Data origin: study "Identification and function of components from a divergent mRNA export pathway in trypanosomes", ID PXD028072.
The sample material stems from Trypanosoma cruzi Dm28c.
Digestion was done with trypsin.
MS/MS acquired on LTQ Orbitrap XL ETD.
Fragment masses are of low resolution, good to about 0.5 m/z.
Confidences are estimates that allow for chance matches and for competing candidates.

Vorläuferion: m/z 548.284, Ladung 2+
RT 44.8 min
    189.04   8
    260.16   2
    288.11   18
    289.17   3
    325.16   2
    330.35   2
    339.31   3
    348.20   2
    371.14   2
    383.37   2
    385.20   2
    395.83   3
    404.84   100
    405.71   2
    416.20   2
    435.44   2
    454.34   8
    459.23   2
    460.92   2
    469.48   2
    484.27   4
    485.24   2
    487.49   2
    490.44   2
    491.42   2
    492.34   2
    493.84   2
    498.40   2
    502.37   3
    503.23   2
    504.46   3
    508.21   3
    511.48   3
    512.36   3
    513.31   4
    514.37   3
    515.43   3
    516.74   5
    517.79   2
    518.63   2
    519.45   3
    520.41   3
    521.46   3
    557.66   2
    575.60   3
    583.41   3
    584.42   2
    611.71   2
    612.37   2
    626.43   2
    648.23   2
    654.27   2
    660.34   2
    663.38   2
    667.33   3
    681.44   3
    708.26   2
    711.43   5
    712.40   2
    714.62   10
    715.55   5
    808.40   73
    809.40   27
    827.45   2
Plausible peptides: {"MGVPGAVQSHL": "secure"}
Modified residues: none
Formula: C47H78N14O14S
Calculated mass: 1094.5543 Da
Explained intensity: 60%
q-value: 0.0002
Source protein: Alkylglycerone-phosphate synthase (TCDM_06263, V5BCB2)
Position in protein: 603-613
Taxon: Trypanosoma cruzi
Precursor neutral mass: 1094.553 Da
Residues whose order the peaks leave open: M1-G2, Q8-L11
Labelled peaks:
189.04	b2+
260.16	a3+
288.11	b3+
404.84	y8++
454.34	y9++
484.27	y4+
513.31	b6+
583.41	y5+
654.27	y6+
711.43	y7+
712.40	y7+ M+1
808.40	y8+